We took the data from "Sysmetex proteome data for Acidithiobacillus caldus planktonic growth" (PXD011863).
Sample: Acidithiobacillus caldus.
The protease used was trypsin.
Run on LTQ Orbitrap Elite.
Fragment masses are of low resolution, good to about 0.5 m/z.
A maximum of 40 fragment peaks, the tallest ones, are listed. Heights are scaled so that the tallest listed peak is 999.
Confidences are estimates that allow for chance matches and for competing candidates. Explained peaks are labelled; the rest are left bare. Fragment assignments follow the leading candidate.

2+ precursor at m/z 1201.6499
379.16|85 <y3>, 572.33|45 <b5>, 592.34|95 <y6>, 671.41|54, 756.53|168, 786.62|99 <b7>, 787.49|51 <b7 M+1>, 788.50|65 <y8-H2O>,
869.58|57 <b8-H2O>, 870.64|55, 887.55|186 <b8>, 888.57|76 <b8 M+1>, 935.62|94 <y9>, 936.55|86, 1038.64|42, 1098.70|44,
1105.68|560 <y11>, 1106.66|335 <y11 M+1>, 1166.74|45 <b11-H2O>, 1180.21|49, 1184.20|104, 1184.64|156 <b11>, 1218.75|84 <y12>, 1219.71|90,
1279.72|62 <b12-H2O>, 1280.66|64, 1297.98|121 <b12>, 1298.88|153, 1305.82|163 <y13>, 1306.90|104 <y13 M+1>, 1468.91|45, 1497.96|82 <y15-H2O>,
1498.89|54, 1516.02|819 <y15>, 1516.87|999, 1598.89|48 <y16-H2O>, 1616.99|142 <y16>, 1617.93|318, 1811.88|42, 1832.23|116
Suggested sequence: DVLLMDVTPLSLGIETLGGVMTK
Probability: 0.90
Formula: C106H184N24O34S2
Error: +0.2 ppm
Bonds covered: 9 of 22
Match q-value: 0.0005
Protein match: Chaperone protein DnaK (dnaK, A0A1E7YMD0)
Protein positions: 388-410
Order not shown by the fragments: D1-M5, D6-V7, P9-L10, G13-I14, E15-L17, G18-V20, M21-K23